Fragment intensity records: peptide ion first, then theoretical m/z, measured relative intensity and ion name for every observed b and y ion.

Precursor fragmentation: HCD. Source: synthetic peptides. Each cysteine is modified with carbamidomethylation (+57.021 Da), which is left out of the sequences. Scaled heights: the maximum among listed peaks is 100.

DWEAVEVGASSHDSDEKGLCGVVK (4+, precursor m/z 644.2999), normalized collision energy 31
147.113	23	y1
173.128	9	y3^2+
246.181	8	y2
302.114	65	b2
431.156	28	b3
495.276	14	y9^2+
502.193	13	b4
582.609	18	y17^3+
596.306	8	y11^2+
601.262	7	b5
615.632	19	y18^3+
658.646	15	y19^3+
691.669	14	y20^3+
715.348	12	y21^3+
722.348	13	y13^2+
732.407	16	y7
758.362	12	y22^3+
765.865	12	y14^2+
809.380	27	y15^2+
820.388	6	y23^3+
844.899	14	y16^2+
873.410	100	y17^2+
922.944	40	y18^2+
987.465	35	y19^2+

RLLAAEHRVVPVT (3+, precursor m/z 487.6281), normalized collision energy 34
110.071	1	imm H
120.066	24	y1
219.134	1	y2
270.192	1	b2
316.187	5	y3
383.277	1	b3
396.230	1	b7^2+
415.255	8	y4
454.314	3	b4
474.280	25	b8^2+
523.815	28	b9^2+
525.351	4	b5
573.349	100	b10^2+
621.875	8	b11^2+
654.393	9	b6
671.409	17	b12^2+

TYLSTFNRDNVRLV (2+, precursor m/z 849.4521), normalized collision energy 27
265.118	48	b2
378.202	17	b3
387.271	7	y3
600.383	100	y5
715.410	10	y6
734.371	95	b12^2+
790.913	40	b13^2+
983.495	9	b8
1098.521	88	b9
1212.564	16	b10
1311.633	9	b11

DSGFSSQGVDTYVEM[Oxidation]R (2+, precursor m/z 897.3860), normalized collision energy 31
175.119	11	y1
203.066	9	b2
260.088	33	b3
322.154	21	y2
407.156	24	b4
451.197	40	y3
494.188	21	b5
550.265	27	y4
581.220	6	b6
607.280	2	y10^2+
650.796	2	y11^2+
694.312	2	y12^2+
709.279	6	b7
713.329	20	y5
766.300	10	b8
796.357	2	y14^2+
814.376	28	y6
929.403	80	y7
1028.472	21	y8
1081.443	2	b11
1085.493	100	y9
1213.552	23	y10
1300.584	35	y11
1387.616	37	y12

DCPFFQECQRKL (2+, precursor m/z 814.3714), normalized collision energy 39
132.102	9	y1
260.197	20	y2
276.065	100	b2
373.118	18	b3
416.298	23	y3
520.186	10	b4
544.357	17	y4
554.782	14	y8^2+
628.316	14	y9^2+
676.843	15	y10^2+
704.387	62	y5
833.430	71	y6
961.488	87	y7
1108.557	97	y8
1255.625	38	y9
1352.678	35	y10

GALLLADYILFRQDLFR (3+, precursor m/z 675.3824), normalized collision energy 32
129.066	1	b2
175.119	5	y1
242.150	42	b3
355.234	17	b4
435.271	9	y3
468.318	2	b5
491.267	3	y7^2+
547.809	1	y8^2+
604.351	3	y9^2+
685.883	24	y10^2+
743.396	22	y11^2+
778.915	71	y12^2+
835.457	100	y13^2+
891.999	37	y14^2+
948.541	8	y15^2+

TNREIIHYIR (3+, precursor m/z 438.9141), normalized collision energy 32
175.119	24	y1
186.603	1	b3^2+
216.098	2	b2
251.124	7	b4^2+
288.203	21	y2
294.666	62	y4^2+
307.666	3	b5^2+
351.208	5	y5^2+
364.208	1	b6^2+
372.199	7	b3
407.750	1	y6^2+
432.738	10	b7^2+
451.266	100	y3
472.272	1	y7^2+
501.242	39	b4
514.270	2	b8^2+
550.322	2	y8^2+
570.812	1	b9^2+
588.325	83	y4
607.344	8	y9^2+
614.326	61	b5
701.409	14	y5
727.410	49	b6
814.493	1	y6
864.469	3	b7
943.536	1	y7

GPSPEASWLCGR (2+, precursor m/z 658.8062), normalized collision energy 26
155.081	11	b2
175.119	1	y1
232.140	4	y2
242.114	19	b3
339.166	5	b4
392.171	9	y3
468.209	3	b5
505.255	9	y4
538.253	100	y9^2+
539.246	6	b6
581.769	9	y10^2+
626.278	2	b7
630.296	4	y11^2+
691.334	11	y5
778.366	20	y6
812.357	1	b8
849.404	19	y7
925.441	2	b9
978.446	7	y8
1075.499	35	y9
1085.472	1	b10
1162.531	16	y10

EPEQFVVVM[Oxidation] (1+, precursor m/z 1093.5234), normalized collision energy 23
166.053	1	y1
227.103	1	b2
265.122	5	y2
356.145	1	b3
364.190	7	y3
463.258	12	y4
484.204	5	b4
610.327	10	y5
631.272	20	b5
730.341	73	b6
738.385	6	y6
829.409	100	b7
867.428	3	y7
928.477	79	b8
964.481	1	y8

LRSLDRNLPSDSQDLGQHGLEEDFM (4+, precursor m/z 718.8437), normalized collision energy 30
150.058	54	y1
270.192	1	b2
297.127	17	y2
371.222	1	b6^2+
412.154	1	y3
428.243	1	b7^2+
484.785	5	b8^2+
533.269	1	b14^3+
541.196	1	y4
576.828	1	b10^2+
585.336	4	b5
589.971	1	b16^3+
634.341	21	b11^2+
677.857	3	b12^2+
678.344	8	b18^3+
697.351	19	b19^3+
735.045	11	b20^3+
741.887	3	b13^2+
778.060	21	b21^3+
799.400	23	b14^2+
821.074	13	b22^3+
855.942	3	b15^2+
859.416	100	b23^3+
884.453	3	b16^2+
908.439	12	b24^3+
948.482	10	b17^2+
1017.012	3	b18^2+
1045.522	1	b19^2+
1102.064	1	b20^2+
1144.516	1	y20^2+
1162.483	1	y10
1166.586	1	b21^2+
1288.620	1	b23^2+

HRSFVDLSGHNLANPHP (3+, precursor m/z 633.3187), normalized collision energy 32
116.071	21	y1
253.130	10	y2
350.182	11	y3
371.685	9	b6^2+
625.805	21	b11^2+
627.336	8	b5
648.346	8	y6
682.347	18	b12^2+
717.865	18	b13^2+
742.363	27	b6
762.389	11	y7
774.887	100	b14^2+
823.413	20	b15^2+
999.501	14	b9

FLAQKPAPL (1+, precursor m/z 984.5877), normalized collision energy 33
229.155	59	y2
261.160	100	b2
300.192	7	y3
332.197	50	b3
397.245	20	y4
460.255	45	b4
525.340	39	y5
588.350	21	b5
653.398	5	y6
685.403	15	b6
724.435	8	y7
756.440	34	b7

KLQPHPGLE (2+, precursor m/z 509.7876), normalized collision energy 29
148.060	23	y1
242.186	7	b2
261.145	11	y2
302.682	1	b5^2+
318.166	4	y3
351.208	1	b6^2+
370.245	17	b3
379.719	25	b7^2+
389.198	2	y7^2+
415.219	100	y4
436.261	29	b8^2+
552.278	8	y5
604.357	66	b5
649.330	34	y6
758.431	5	b7
777.389	12	y7
871.515	3	b8
890.473	22	y8